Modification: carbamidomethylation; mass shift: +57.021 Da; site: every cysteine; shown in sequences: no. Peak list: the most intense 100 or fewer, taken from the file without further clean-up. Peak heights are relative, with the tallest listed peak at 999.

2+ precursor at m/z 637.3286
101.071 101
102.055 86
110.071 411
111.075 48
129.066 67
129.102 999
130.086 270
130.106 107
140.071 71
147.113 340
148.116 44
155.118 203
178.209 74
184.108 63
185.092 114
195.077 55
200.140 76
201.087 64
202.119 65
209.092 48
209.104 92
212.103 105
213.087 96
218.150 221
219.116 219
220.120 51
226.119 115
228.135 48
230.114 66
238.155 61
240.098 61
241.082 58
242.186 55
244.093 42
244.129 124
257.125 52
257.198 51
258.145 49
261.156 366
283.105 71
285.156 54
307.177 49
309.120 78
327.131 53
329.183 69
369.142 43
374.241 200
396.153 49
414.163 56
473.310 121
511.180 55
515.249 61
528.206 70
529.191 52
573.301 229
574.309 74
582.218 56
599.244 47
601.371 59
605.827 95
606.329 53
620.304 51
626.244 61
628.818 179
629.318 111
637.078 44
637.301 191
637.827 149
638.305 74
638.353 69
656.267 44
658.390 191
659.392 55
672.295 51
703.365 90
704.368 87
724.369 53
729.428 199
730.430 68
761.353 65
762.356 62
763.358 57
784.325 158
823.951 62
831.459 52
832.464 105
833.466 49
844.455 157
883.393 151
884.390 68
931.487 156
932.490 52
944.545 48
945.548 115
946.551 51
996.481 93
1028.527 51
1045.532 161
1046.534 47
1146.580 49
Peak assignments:
  147.113 y1+
  261.156 y2+
  473.310 y4+
  244.129 b2+
  129.102 y1-H2O+
  130.086 y1-NH3+
  226.119 b2-H2O+
  996.481 b9-NH3+
  628.818 precursor-NH3++
  102.055 E immonium
  130.106 y1-H2O+ 13C
  148.116 y1+ 13C
  629.318 precursor-NH3++ 13C
Top candidate: KDELAN(+0.98)ELVNK [0.90]
PTMs: deamidation on N6 | Elemental formula: C54H92N14O21 | Theoretical neutral mass: 1272.6561 Da | Error: -10.6 ppm | Share of listed intensity explained: 28%

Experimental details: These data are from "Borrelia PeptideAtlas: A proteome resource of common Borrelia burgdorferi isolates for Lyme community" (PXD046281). Sample: Borreliella burgdorferi. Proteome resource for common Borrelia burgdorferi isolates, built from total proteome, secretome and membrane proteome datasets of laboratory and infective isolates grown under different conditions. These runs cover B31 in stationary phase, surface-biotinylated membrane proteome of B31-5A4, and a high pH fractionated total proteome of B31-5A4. Sample conditions: run type: fraction series; strain: B31-5A4; extract: total proteome, high pH reversed-phase fractionation; fraction: fraction 8.